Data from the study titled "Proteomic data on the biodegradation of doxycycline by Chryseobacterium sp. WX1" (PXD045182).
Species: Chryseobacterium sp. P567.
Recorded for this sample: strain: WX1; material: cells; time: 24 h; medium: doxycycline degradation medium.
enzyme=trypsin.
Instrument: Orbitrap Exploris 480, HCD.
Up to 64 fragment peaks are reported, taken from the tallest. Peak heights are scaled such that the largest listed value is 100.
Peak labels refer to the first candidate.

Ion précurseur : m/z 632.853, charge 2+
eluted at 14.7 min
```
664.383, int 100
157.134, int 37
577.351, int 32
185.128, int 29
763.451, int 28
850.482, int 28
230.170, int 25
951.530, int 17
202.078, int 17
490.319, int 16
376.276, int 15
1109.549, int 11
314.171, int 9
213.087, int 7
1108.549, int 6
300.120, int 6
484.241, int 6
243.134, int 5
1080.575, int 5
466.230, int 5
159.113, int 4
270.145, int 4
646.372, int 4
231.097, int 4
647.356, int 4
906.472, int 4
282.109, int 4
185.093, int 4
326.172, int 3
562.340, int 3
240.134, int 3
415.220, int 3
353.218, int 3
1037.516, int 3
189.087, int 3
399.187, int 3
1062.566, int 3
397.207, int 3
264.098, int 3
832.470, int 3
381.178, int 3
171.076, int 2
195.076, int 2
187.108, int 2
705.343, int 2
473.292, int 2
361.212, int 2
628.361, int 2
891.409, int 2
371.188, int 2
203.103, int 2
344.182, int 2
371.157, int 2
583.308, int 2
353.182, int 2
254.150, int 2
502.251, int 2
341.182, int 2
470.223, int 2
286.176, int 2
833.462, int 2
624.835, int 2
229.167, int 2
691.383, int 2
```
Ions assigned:
- y1 +K(+229.16), 376.28
- y2 +N, 490.32
- y3 +S, 577.35
- y4 +S, 664.38
- y5 +V, 763.45
- y6 +S, 850.48
- y7 +T, 951.53
- y8 +E, 1080.58
- b2 +AL, 185.13
- b3 +E, 314.17
- b4 +T, 415.22
- b5 +S, 502.25
- y2-NH3, 473.29
- y4-H2O, 646.37
- y4-NH3, 647.36
- y6-H2O, 832.47
- y6-NH3, 833.46
- y8-H2O, 1062.57
- b4-H2O, 397.21
- b5-H2O, 484.24
- b6-H2O, 583.31
- a2, 157.13
- a3, 286.18
- internal SV-CO, 159.11
- internal TS-H2O, 171.08
- internal SV, 187.11
- internal TS, 189.09
- internal ET-CO, 203.10
- internal ET-H2O, 213.09
- internal ET, 231.10
- internal LE, 243.13
- internal LET-H2O, 326.17
- internal LET, 344.18
- intact tag, 230.17
Candidates, best first:
1. ALETSVSSNK(+229.16) (confidence 99%)
Modified residues: a TMT 6/10/11-plex tag on K10 | Elemental formula: C50[13C]4H94N13[15N]O20 | Share of listed intensity explained: 79% | Cleavages seen: 8 of 9 | Neutral mass: 1263.691 Da